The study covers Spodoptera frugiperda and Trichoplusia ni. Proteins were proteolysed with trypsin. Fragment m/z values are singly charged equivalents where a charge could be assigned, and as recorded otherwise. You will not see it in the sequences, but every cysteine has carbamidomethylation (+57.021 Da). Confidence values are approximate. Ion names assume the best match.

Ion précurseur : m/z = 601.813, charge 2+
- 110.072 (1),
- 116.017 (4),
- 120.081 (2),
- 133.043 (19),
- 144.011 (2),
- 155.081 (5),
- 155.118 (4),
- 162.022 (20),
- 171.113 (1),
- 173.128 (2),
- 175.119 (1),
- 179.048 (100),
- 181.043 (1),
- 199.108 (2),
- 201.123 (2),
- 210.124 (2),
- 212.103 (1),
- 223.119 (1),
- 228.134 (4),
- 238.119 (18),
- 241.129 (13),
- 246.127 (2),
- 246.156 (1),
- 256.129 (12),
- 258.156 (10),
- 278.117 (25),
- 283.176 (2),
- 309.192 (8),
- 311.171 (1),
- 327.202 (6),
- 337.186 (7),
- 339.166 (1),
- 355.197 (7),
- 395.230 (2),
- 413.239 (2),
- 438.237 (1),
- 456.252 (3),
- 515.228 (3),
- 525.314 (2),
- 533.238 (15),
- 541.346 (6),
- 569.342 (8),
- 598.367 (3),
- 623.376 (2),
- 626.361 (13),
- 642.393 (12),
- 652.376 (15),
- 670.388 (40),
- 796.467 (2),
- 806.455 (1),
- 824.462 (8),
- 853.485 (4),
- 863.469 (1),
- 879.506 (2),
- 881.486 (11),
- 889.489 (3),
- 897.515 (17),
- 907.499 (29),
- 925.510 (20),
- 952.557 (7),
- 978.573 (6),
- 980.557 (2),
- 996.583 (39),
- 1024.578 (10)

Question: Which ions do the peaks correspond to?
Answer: y1+ 179.048; y2+ 278.117; y5+ 533.238; b2+ 258.156; b4+ 456.252; b5+ 569.342; b6+ 670.388; b8+ 824.462; b9+ 925.510; b10+ 1024.578; y5-H2O+ 515.228; b2-NH3+ 241.129; b6-H2O+ 652.376; b8-H2O+ 806.455; b9-H2O+ 907.499; a5+ 541.346; a6+ 642.393; a8+ 796.467; a9+ 897.515; a10+ 996.583; PG internal 155.081; PT-CO internal 171.113; TV-CO internal 173.128; PT internal 199.108; TV internal 201.123; TPG-H2O internal 238.119; TPG internal 256.129; PGTV internal 355.197; PTLT internal 413.239; immonium C(cam) 133.043

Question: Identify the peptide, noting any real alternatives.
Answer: TRPTLTPGTVC
Estimated confidence: confident, 99%

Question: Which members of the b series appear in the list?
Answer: b2, b4, b5, b6, b8, b9 and b10.

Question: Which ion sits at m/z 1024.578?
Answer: m/z 1024.578 corresponds to b10+, i.e. the first 10 residues (TRPTLTPGTV), charge 1+.